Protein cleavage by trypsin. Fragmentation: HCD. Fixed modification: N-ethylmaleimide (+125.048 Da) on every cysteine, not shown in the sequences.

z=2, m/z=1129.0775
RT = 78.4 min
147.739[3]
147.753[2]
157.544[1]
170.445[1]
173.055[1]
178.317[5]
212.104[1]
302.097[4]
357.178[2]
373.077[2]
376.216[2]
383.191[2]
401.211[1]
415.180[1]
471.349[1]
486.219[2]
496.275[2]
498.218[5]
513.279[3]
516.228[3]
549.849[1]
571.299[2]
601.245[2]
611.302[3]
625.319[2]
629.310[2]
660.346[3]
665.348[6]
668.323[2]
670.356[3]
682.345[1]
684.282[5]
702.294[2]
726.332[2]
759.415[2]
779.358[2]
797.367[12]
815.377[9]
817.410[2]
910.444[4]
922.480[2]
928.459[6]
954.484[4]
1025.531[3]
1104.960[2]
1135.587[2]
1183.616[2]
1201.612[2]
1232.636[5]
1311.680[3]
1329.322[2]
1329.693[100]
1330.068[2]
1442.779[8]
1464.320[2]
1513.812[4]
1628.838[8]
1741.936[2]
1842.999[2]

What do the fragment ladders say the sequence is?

Precursor m/z 1129.0775 at 2+ works out to 2256.140 Da neutral mass.

Take water plus a proton (19.018) as the start and read the y series from the C-terminus:
y ion 376.216: +357.198 = a gap, left open
y ion 513.279: +137.063 = H
y ion 660.346: +147.067 = F
y ion 759.415: +99.069 = V
y ion 922.480: +163.065 = Y
y ion 1135.587: +213.107 = a gap consistent with G + R, or N + V
y ion 1232.636: +97.049 = P
y ion 1329.693: +97.057 = P
y ion 1442.779: +113.086 = L/I
y ion 1513.812: +71.033 = A
y ion 1628.838: +115.026 = D
y ion 1741.936: +113.098 = L/I
y ion 1842.999: +101.063 = T
From the final y ion to the whole peptide (MH+): 414.15 = a gap consistent with C(+125.05) + W

The b ions, taken from the N-terminus, build up from a proton (1.007):
b2 173.055: +172.048 = a gap consistent with D + G
b3 302.097: +129.042 = E
b4 415.180: +113.083 = L/I
b5 516.228: +101.048 = T
b6 629.310: +113.082 = L/I
b ion 815.377: +186.067 = a gap consistent with W, or A + D, or E + G
b ion 928.459: +113.082 = L/I

From these steps alone: <gap 172.048>ELTLDALPP<gap 213.107>YVFH<gap 357.198>. Any L could be I.

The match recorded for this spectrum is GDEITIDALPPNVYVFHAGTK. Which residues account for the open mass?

- GD: calculated 172.048, observed 172.048
- NV: calculated 213.111, observed 213.107
- AGTK: calculated 357.201, observed 357.198
Peptide mass: 2256.143 Da (calculated).

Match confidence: confident, 99%
Annotation: 173.06 (b2); 212.10 (int. PN); 302.10 (b3); 376.22 (y4); 415.18 (b4); 498.22 (b5-H2O); 513.28 (y5); 516.23 (b5); 611.30 (b6-H2O); 629.31 (b6); 660.35 (y6); 665.35 (y12++); 670.36 (int. PPNVYV); 726.33 (b7-H2O); 759.42 (y7); 797.37 (b8-H2O); 815.38 (b8); 910.44 (b9-H2O); 922.48 (y8); 928.46 (b9); 1135.59 (y10); 1232.64 (y11); 1311.68 (y12-H2O); 1329.69 (y12); 1442.78 (y13); 1513.81 (y14); 1628.84 (y15); 1741.94 (y16); 1843.00 (y17)